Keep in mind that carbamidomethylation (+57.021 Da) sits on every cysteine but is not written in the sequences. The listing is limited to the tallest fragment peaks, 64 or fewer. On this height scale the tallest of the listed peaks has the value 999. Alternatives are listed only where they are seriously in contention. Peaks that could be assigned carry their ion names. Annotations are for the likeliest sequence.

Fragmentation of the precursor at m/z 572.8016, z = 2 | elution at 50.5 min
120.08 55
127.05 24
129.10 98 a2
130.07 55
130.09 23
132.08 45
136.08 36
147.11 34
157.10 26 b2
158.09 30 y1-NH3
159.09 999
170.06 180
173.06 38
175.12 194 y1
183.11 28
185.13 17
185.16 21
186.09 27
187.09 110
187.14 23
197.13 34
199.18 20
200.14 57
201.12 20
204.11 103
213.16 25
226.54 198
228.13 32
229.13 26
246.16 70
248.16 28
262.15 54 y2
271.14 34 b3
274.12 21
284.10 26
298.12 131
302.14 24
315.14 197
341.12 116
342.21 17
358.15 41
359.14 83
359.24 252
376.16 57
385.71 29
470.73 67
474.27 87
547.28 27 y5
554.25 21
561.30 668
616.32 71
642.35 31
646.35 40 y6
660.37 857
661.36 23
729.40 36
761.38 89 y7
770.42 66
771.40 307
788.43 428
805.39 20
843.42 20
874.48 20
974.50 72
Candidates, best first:
* GVNIDVGLDSR - 0.90
Chemical formula: C47H81N15O18 | Theoretical neutral mass: 1143.5884 Da | Share of listed intensity explained: 9% | Bonds covered: 7 of 10 | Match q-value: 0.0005 | Observed mass: 1143.589 Da
Probable second peptide in the scan: GDWQVSDIAR (2+, m/z 573.78): b2 at 173.06, y2 at 246.16, b3 at 359.14, y3 at 359.24, y5 at 561.30, y6 at 660.37, y7 at 788.43, y8 at 974.50

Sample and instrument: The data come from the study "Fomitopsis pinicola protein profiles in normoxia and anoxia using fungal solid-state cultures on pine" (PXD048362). Derived from Fomitopsis pinicola. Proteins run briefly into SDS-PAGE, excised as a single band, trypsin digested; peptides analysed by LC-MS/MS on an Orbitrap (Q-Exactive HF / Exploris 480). Digestion protease: trypsin. Instrument used: Orbitrap Exploris 480.